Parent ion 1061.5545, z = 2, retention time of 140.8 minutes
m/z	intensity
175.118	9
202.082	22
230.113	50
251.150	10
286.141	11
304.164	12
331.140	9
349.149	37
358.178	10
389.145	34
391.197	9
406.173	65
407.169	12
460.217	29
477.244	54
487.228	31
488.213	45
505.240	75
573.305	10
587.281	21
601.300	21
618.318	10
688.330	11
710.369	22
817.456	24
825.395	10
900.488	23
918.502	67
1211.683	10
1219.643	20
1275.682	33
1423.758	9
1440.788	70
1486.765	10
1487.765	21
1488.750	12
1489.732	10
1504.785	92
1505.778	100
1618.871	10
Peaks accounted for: 1505.778: y14 M+1 | 1504.785: y14 | 505.240: b5 | 1440.788: y14-64 | 406.173: b4 | 477.244: a5 | 230.113: y2 | 488.213: b5-17 | 349.149: b3 | 389.145: b4-17 | 487.228: b5-18 | 202.082: b2 | 1487.765: y14-17 | 587.281: y5 | 601.300: b6-17 | 1219.643: y11 | 304.164: internal FGV | 286.141: internal PST | 688.330: y6 | 1486.765: y14-18 | 358.178: internal PLM[Oxidation] | 825.395: y7 | 251.150: internal IH | 618.318: b6 | 331.140: b3-18 | 391.197: internal SFGV
Best match: NSFGVIPSTPLAIHTPLM[Oxidation]PN
Match probability: 0.99
Modifications: oxidation on M18

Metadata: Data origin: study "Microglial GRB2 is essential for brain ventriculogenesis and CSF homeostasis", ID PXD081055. The specimen is from Mus musculus. Sample conditions: material: whole brain; genotype: microglia-specific Grb2 knockout (Cx3cr1-Cre Grb2 fl/fl); health: hydrocephalus. Protease for the digest: trypsin. Tandem mass spectra were obtained on Q Exactive Plus by means of HCD fragmentation.